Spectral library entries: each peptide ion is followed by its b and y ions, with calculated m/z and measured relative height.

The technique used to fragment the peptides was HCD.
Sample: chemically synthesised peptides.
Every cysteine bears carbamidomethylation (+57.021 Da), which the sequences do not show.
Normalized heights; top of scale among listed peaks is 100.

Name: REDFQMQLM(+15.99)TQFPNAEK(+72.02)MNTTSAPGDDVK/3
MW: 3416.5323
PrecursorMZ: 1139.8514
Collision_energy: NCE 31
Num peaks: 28
147.113 37 y1
246.181 19 y2
361.208 19 y3
401.178 39 b3
524.748 8 b8^2+
548.246 13 b4
598.265 42 b9^2+
630.309 100 y6
676.305 34 b5
701.346 16 y7
718.340 5 y13^2+
782.862 9 y14^2+
786.353 26 b12^2+
788.378 58 y8
807.345 20 b6
818.380 5 y15^2+
889.426 54 y9
923.928 21 y17^2+
935.404 28 b7
990.474 26 y10
997.462 8 y18^2+
1048.488 36 b8
1104.517 4 y11
1195.523 3 b9
1296.571 5 b10
1424.630 7 b11
1509.188 8 y26^2+
1571.698 74 b12

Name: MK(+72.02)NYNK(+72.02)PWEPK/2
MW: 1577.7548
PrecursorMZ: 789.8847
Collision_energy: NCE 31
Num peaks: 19
147.113 20 y1
244.166 100 y2
332.164 58 b2
373.208 11 y3
446.207 31 b3
559.287 6 y4
609.270 18 b4
624.306 3 y9^2+
656.340 82 y5
668.306 15 b9^2+
723.313 2 b5
724.364 2 y10^2+
856.456 15 y6
923.429 25 b6
970.499 19 y7
1020.482 2 b7
1133.563 19 y8
1247.605 49 y9
1447.722 5 y10

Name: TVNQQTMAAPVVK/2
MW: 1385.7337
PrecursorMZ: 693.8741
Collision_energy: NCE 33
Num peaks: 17
147.113 30 y1
201.123 34 b2
246.181 28 y2
315.166 15 b3
345.250 2 y3
442.302 100 y4
443.225 20 b4
472.765 2 y9^2+
513.340 33 y5
571.283 6 b5
584.377 40 y6
672.331 3 b6
715.417 40 y7
816.465 80 y8
944.523 23 y9
1072.582 11 y10
1186.625 27 y11

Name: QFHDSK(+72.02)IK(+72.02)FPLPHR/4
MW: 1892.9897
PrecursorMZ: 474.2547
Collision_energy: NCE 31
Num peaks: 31
175.119 46 y1
205.119 24 y3^2+
261.661 2 y4^2+
310.187 11 y5^2+
312.178 8 y2
322.855 3 y7^3+
376.861 4 b8^3+
383.722 4 y6^2+
408.188 1 b6^2+
409.231 100 y3
413.193 4 b3
458.235 2 b10^3+
464.730 15 b7^2+
483.780 1 y7^2+
522.315 10 y4
528.220 3 b4
528.280 1 b12^3+
540.322 1 y8^2+
564.788 5 b8^2+
615.252 20 b5
619.367 57 y5
638.322 1 b9^2+
640.380 1 y9^2+
683.896 1 y10^2+
743.390 8 b11^2+
766.436 12 y6
815.368 8 b6
928.452 16 b7
966.552 4 y7
1128.568 3 b8
1275.637 1 b9

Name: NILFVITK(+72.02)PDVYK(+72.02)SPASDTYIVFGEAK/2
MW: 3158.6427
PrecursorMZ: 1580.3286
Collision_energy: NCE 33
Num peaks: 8
147.113 23 y1
218.150 25 y2
228.134 49 b2
341.218 100 b3
488.287 74 b4
551.282 33 y5
587.355 35 b5
650.351 29 y6

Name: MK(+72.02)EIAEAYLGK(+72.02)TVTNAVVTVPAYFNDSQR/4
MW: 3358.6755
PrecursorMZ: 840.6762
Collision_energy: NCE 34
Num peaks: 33
175.119 7 y1
303.178 1 y2
323.167 3 b5^2+
332.164 9 b2
390.210 8 y3
423.207 2 b7^2+
461.206 11 b3
465.209 1 y7^2+
504.739 1 b8^2+
505.237 1 y4
549.254 13 y9^2+
574.291 5 b4
598.788 1 y10^2+
619.279 5 y5
645.328 4 b5
688.362 2 b18^3+
766.348 9 y6
774.370 8 b6
840.432 25 b14^2+
840.921 5 y15^2+
845.407 18 b7
929.411 10 y7
932.972 2 b16^2+
1000.448 7 y8
1008.471 12 b8
1097.501 100 y9
1121.555 7 b9
1178.576 3 b10
1196.569 4 y10
1297.617 8 y11
1378.692 2 b11
1396.686 6 y12
1495.754 2 y13

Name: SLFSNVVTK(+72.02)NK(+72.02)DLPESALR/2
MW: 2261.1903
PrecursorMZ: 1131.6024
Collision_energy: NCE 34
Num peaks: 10
175.119 47 y1
201.123 21 b2
288.203 19 y2
446.272 28 y4
672.367 100 y6
785.452 36 y7
1214.638 26 y10
1414.754 21 y11
1515.801 53 y12
1614.870 55 y13